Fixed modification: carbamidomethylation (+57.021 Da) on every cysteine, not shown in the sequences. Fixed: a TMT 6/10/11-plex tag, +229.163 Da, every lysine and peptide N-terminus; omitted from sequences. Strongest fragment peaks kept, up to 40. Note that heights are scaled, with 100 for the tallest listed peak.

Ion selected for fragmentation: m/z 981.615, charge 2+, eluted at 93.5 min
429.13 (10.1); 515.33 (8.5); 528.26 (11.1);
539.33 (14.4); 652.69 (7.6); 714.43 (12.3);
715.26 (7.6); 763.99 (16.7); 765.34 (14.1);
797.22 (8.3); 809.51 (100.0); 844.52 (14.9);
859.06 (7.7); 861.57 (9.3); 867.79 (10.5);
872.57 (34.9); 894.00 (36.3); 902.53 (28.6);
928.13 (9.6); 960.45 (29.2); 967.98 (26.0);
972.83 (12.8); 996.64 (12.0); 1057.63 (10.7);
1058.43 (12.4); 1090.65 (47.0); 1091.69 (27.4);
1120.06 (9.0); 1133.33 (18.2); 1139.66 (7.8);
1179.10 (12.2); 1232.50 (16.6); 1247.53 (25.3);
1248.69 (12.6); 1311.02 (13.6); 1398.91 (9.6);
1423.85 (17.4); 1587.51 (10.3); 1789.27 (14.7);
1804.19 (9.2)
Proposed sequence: DVAKPVIELYK
Confidence in the match: 98%
Alternative assignments: none in contention
Modifications: only the fixed ones
Chemical formula: C84[13C]12H159N16[15N]3O23
Calculated monoisotopic mass: 1961.2170 Da
Matched intensity: 39%
Cleavages seen: 4 of 10
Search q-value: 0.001
Taxon: Homo sapiens
Precursor neutral mass: 1961.215 Da
Assigned peaks:
429.13 (10.1) = ?; 515.33 (8.5) = b3; 528.26 (11.1) = ?;
539.33 (14.4) = y2; 652.69 (7.6) = ?; 714.43 (12.3) = ?;
715.26 (7.6) = ?; 763.99 (16.7) = ?; 765.34 (14.1) = ?;
797.22 (8.3) = ?; 809.51 (100.0) = y10 2+; 844.52 (14.9) = a4;
859.06 (7.7) = ?; 861.57 (9.3) = ?; 867.79 (10.5) = ?;
872.57 (34.9) = b4; 894.00 (36.3) = ?; 902.53 (28.6) = ?;
928.13 (9.6) = ?; 960.45 (29.2) = ?; 967.98 (26.0) = ?;
972.83 (12.8) = prec-H2O 2+; 996.64 (12.0) = ?; 1057.63 (10.7) = ?;
1058.43 (12.4) = ?; 1090.65 (47.0) = y7; 1091.69 (27.4) = y7 iso1;
1120.06 (9.0) = ?; 1133.33 (18.2) = ?; 1139.66 (7.8) = ?;
1179.10 (12.2) = ?; 1232.50 (16.6) = ?; 1247.53 (25.3) = ?;
1248.69 (12.6) = ?; 1311.02 (13.6) = ?; 1398.91 (9.6) = ?;
1423.85 (17.4) = b9; 1587.51 (10.3) = ?; 1789.27 (14.7) = ?;
1804.19 (9.2) = ?

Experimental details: Source organism: Homo sapiens. Sample details: fraction: 18. Peptides were produced with trypsin as the protease. Measured on Orbitrap Fusion Lumos (CID). Fragment masses are of low resolution, good to about 0.5 m/z.